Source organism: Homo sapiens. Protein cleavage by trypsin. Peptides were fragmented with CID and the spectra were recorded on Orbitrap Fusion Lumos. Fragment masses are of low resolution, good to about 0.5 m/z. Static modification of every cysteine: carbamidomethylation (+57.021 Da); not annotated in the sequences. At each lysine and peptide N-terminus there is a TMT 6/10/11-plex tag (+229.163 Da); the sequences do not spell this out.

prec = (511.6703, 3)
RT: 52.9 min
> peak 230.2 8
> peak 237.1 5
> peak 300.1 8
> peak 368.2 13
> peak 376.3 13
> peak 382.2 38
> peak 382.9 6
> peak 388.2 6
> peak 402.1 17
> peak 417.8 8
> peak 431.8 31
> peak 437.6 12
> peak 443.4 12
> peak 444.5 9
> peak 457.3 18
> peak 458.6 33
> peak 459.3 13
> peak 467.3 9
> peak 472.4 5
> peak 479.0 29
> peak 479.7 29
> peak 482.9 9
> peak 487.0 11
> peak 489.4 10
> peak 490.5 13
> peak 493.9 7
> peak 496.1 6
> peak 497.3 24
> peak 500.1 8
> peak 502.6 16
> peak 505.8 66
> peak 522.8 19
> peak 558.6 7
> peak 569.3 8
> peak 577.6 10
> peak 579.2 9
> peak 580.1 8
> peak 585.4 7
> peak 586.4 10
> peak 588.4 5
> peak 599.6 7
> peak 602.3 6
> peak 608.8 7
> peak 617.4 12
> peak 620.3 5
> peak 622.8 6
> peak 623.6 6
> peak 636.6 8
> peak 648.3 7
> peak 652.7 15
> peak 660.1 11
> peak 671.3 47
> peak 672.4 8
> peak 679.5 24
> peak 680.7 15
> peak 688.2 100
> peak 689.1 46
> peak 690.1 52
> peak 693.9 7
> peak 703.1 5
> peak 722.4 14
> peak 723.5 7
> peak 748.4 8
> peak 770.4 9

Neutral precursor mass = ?
1531.989 Da, the result of (m/z minus 1.00728) times 3.

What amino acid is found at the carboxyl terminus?
Lysine, K.

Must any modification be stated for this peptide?
No, none to report.

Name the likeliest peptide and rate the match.
SKELQIK
Match confidence: probable

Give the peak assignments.
- 376.3: y1+
- 458.6: b4++
- 489.4: y2+
- 505.8: prec-H2O+++
- 522.8: b5++
- 617.4: y3+

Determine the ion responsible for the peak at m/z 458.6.
What appears at m/z 458.6 is b4++, namely the first 4 residues (SKEL), charge 2+.

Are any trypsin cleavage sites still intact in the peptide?
1, on the C-terminal side of K2.

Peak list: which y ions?
y1, y2 and y3.